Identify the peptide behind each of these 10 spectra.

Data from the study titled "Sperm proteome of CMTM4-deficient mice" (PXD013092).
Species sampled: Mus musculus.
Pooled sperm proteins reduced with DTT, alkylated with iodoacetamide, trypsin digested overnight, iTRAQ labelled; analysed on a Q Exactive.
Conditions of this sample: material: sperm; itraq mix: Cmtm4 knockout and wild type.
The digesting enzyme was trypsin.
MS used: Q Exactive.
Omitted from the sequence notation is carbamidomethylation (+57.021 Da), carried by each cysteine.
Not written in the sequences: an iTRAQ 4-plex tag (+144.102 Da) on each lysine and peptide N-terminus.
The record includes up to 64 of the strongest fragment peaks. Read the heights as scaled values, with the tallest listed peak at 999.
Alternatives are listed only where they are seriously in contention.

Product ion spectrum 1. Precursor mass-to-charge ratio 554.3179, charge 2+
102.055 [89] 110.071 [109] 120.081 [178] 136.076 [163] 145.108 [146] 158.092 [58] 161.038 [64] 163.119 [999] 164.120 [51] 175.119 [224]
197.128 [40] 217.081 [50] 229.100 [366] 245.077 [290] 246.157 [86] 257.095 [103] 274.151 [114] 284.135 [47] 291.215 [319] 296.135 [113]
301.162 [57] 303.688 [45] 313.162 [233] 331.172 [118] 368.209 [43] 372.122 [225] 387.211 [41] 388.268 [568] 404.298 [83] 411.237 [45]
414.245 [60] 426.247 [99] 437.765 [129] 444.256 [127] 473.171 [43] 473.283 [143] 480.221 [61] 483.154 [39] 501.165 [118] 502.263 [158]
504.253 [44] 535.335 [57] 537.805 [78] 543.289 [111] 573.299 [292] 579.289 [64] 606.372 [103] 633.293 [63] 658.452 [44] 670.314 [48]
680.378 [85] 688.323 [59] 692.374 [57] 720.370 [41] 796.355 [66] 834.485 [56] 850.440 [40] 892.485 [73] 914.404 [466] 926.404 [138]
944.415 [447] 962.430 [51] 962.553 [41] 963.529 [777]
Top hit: ELDAFPK
Chance of being right: 99%
Matched peaks:
102.06	E immonium
120.08	F immonium
145.11	intact tag
246.16	a1
274.15	b1
291.22	y1
303.69	y4++
388.27	y2
502.26	b3
535.34	y3
573.30	b4
606.37	y4
692.37	a5
720.37	b5
834.49	y6

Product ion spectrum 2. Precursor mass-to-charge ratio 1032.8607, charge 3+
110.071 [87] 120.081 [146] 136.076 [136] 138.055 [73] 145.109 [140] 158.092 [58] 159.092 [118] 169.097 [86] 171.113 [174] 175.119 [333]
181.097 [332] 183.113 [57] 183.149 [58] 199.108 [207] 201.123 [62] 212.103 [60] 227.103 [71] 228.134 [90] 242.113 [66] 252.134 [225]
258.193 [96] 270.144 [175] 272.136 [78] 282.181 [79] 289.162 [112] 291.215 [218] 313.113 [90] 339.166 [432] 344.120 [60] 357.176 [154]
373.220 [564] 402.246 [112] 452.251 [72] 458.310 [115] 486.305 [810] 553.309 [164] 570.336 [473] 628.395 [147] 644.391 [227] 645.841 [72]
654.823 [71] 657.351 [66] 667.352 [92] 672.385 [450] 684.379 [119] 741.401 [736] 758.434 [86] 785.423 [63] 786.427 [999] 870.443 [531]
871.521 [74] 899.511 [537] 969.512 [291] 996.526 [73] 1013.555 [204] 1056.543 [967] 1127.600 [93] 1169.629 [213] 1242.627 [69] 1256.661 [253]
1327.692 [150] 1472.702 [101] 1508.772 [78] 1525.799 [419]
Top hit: LDLWNLNNDTEVPTASISVEGNPALNR
Chance of being right: 99%
Matched peaks:
145.11	intact tag
158.09	y1-NH3
159.09	W immonium
169.10	int. PA
171.11	int. PT-CO
175.12	y1
181.10	int. PT-H2O
183.11	int. SI-H2O
199.11	int. PT
201.12	int. SI
212.10	int. NP
228.13	int. NL
252.13	int. PTA-H2O
258.19	b1
270.14	int. PTA
272.14	y2-NH3
282.18	int. PAL
289.16	y2
344.12	int. NND
357.18	int. PTAS
373.22	b2
402.25	y3
458.31	a3
486.31	b3
553.31	y5-NH3
570.34	y5
644.39	a4
667.35	y6-NH3
672.39	b4
684.38	y6
741.40	y7
758.43	a5
786.43	b5
870.44	y8
871.52	a6
899.51	b6
969.51	y9
996.53	b7-NH3
1013.56	b7
1056.54	y10
1127.60	b8
1169.63	y11
1242.63	b9
1256.66	y12
1327.69	y13
1472.70	b11
1508.77	y15-NH3
1525.80	y15

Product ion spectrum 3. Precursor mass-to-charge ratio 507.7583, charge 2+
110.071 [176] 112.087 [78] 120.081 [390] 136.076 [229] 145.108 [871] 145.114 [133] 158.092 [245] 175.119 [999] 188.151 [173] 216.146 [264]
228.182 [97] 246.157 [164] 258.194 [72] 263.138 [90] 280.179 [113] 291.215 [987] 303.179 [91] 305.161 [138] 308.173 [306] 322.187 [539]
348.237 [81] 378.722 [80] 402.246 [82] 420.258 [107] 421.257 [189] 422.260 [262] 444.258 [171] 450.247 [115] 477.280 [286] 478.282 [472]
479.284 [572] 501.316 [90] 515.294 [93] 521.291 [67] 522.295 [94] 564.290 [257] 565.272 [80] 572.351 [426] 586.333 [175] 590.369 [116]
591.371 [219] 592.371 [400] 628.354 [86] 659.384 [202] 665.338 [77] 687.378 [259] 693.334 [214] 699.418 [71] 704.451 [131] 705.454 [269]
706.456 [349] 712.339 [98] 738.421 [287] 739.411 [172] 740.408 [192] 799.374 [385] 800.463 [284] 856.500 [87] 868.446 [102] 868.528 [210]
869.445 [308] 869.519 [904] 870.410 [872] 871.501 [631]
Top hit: ASFNEFR
Chance of being right: 99%
Matched peaks:
112.09	R-NH3 immonium
120.08	F immonium
145.11	intact tag
158.09	y1-NH3
175.12	y1
188.15	a1
216.15	b1
303.18	b2
305.16	y2-NH3
322.19	y2
450.25	b3
564.29	b4
565.27	y4
665.34	a5
693.33	b5
712.34	y5
799.37	y6

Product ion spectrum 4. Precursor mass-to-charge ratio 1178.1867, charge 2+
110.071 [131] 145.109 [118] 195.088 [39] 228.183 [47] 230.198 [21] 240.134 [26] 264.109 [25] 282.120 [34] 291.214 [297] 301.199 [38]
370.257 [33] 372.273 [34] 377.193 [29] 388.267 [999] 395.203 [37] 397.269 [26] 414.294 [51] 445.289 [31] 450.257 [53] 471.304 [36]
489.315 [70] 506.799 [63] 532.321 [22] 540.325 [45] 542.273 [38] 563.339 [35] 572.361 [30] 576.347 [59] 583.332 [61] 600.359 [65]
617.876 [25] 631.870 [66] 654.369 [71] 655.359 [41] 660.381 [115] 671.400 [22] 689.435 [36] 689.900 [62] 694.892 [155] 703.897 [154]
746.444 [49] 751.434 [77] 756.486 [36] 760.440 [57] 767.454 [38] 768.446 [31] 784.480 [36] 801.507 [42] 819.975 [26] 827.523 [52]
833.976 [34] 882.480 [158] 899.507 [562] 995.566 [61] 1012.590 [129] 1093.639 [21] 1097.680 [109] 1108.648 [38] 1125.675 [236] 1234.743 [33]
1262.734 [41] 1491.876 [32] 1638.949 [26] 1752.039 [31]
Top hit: LRGEALDLLHGSLFLSTPK
Chance of being right: 99%
Matched peaks:
110.07	H immonium
145.11	intact tag
195.09	int. HG
230.20	a1
264.11	int. HGS-H2O
282.12	int. HGS
291.21	y1
370.26	y2-H2O
388.27	y2
395.20	int. LHGS
397.27	b2-NH3
414.29	b2
471.30	y3-H2O
489.32	y3
563.34	b9++
572.36	a4
576.35	y4
583.33	b4-NH3
600.36	b4
631.87	b10++
654.37	b5-NH3
660.38	b11++
671.40	b5
689.44	y5
694.89	b12-H2O++
703.90	b12++
751.43	b13-H2O++
756.49	a6
760.44	b13++
767.45	b6-NH3
784.48	b6
833.98	b14++
882.48	b7-NH3
899.51	b7
995.57	b8-NH3
1012.59	b8
1093.64	y9
1097.68	a9
1108.65	b9-NH3
1125.68	b9
1234.74	a10
1262.73	b10

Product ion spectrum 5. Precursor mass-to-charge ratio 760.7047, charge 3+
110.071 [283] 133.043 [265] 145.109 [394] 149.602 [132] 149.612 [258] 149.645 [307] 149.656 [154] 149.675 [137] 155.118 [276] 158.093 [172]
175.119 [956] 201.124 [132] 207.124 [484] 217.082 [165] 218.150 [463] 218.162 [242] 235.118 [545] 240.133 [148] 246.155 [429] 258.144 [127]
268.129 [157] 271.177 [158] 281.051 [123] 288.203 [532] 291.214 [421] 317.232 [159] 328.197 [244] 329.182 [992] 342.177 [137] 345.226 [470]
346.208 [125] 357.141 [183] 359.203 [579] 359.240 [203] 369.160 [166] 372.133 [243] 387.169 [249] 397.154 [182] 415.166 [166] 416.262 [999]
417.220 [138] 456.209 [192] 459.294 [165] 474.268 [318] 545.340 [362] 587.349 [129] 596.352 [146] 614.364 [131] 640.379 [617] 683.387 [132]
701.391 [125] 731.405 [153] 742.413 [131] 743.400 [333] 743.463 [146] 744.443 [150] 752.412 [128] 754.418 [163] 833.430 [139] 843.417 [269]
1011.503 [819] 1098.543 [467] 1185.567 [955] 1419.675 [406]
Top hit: TVAPTSCPHSSPCNPALPSR
Chance of being right: 99%
Matched peaks:
110.07	H immonium
133.04	C(cam) immonium
145.11	intact tag
158.09	y1-NH3
175.12	y1
207.12	int. PH-CO
218.16	a1
235.12	int. PH
246.16	b1
317.23	a2
342.18	y3-NH3
345.23	b2
359.20	y3
372.13	int. PCN
416.26	b3
596.35	b5-H2O
614.36	b5
640.38	y6
683.39	b6-H2O
701.39	b6
754.42	y7
843.42	b7-H2O
1011.50	y9
1098.54	y10
1185.57	y11
1419.68	y13

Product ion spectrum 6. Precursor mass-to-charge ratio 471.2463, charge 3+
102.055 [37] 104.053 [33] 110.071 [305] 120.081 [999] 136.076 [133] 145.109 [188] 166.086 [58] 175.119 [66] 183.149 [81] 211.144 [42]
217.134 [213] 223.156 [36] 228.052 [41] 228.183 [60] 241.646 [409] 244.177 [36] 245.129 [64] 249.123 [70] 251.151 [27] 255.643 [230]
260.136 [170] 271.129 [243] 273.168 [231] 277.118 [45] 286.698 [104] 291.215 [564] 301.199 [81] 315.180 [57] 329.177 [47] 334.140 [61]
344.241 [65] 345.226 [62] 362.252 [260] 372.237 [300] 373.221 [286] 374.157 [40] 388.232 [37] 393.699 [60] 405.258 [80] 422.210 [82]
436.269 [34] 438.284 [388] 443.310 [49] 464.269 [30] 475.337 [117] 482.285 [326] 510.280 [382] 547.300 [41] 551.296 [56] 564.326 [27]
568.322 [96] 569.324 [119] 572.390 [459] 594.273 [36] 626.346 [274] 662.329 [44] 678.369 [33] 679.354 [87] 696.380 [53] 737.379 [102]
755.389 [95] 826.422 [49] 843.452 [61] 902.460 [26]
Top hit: DLHFEGMFK
Chance of being right: 99%
Matched peaks:
102.06	E immonium
104.05	M immonium
110.07	H immonium
120.08	F immonium
145.11	intact tag
223.16	int. LH-CO
249.12	int. FE-CO
251.15	int. LH
255.64	b3++
260.14	b1
277.12	int. FE
291.22	y1
329.18	b4++
334.14	int. FEG
345.23	a2
373.22	b2
393.70	b5++
422.21	b6++
438.28	y2
482.29	a3
510.28	b3
569.32	y3
626.35	y4
737.38	y5-H2O
755.39	y5
902.46	y6

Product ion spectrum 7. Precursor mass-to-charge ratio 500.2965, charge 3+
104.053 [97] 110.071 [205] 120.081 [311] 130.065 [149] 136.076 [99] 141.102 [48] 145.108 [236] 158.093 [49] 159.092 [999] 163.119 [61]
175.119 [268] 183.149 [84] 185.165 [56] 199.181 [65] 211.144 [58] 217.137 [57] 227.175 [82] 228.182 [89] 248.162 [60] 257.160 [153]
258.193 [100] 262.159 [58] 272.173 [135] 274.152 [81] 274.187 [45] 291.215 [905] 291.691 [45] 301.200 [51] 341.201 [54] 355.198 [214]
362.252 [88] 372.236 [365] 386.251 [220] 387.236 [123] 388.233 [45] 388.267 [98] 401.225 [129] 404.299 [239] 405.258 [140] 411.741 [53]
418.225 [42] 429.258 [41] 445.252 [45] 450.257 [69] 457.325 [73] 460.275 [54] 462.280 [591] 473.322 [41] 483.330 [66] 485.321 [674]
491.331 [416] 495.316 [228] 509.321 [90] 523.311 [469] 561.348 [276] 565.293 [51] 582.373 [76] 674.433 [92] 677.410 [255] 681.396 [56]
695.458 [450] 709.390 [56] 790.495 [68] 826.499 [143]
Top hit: LQHWLWSIK
Chance of being right: 99%
Matched peaks:
110.07	H immonium
145.11	intact tag
159.09	W immonium
258.19	b1
262.16	b3++
274.19	y1-NH3
291.22	y1
355.20	b4++
386.25	b2
387.24	y5-NH3++
404.30	y2
411.74	b5++
473.32	y3-H2O
491.33	y3
495.32	a3
523.31	b3
677.41	y4
681.40	a4
709.39	b4
790.50	y5

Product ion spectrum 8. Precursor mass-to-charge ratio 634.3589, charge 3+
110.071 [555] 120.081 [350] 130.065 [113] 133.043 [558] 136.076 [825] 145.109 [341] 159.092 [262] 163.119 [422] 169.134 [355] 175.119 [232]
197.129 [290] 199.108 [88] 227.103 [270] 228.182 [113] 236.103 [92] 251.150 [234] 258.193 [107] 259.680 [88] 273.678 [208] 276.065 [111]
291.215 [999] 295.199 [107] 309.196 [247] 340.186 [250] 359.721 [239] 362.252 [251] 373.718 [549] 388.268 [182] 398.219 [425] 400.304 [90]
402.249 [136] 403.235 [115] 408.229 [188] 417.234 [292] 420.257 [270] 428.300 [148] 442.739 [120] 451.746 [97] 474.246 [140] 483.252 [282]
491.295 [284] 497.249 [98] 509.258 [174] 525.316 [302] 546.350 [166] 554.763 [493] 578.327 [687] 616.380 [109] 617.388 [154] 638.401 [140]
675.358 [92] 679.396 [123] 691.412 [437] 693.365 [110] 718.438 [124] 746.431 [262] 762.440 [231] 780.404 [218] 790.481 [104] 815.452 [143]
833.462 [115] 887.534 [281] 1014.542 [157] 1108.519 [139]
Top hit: FSVGSASPSSVLLYAK
Chance of being right: 90%
Matched peaks:
120.08	F immonium
136.08	Y immonium
145.11	intact tag
291.22	y1
362.25	y2
525.32	y3
638.40	y4
675.36	b6-H2O
693.37	b6
780.40	b7

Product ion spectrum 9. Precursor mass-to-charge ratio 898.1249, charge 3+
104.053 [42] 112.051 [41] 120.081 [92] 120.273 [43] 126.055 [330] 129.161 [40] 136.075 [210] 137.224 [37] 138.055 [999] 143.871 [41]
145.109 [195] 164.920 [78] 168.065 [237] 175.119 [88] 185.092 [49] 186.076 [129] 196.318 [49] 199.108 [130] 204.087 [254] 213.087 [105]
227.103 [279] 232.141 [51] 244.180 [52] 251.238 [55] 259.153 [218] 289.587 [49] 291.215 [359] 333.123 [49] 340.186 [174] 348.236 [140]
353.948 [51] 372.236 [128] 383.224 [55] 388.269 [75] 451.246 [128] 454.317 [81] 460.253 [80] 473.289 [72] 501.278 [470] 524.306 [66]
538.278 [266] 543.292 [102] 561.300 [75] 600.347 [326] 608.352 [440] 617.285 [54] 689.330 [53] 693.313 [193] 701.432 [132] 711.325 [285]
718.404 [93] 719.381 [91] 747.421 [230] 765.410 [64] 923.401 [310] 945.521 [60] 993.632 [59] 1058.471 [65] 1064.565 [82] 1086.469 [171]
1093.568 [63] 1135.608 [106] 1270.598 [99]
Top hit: TFCGTPDYIAPEIIAYQPYGK
Chance of being right: 90%
Matched peaks:
120.08	F immonium
136.08	Y immonium
145.11	intact tag
291.22	y1
340.19	int. PEI
348.24	y2
524.31	int. PEIIA
608.35	y4
693.31	b5-H2O
711.33	b5
719.38	y5-NH3
923.40	b7
1058.47	a8
1086.47	b8
1270.60	b10

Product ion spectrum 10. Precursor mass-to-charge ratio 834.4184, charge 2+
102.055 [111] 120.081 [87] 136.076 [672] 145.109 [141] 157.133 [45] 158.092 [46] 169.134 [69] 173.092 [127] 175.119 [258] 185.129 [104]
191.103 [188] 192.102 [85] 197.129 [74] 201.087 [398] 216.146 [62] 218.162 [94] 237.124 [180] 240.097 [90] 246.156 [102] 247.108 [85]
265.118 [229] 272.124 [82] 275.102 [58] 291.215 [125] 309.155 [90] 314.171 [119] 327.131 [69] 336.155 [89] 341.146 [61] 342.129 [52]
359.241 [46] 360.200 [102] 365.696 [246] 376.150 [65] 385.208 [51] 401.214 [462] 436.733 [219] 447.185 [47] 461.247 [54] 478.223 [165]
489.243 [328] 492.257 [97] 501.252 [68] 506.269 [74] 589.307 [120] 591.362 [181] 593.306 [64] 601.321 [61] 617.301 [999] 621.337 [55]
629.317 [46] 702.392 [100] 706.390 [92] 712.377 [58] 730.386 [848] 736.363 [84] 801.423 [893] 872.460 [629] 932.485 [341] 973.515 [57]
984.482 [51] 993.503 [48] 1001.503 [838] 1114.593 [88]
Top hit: TLFDDPEDAVFVR
Chance of being right: 90%
Matched peaks:
102.06	E immonium
120.08	F immonium
145.11	intact tag
158.09	y1-NH3
175.12	y1
218.16	a1
246.16	b1
359.24	b2
591.36	y5
621.34	b4
706.39	y6
736.36	b5
932.49	y8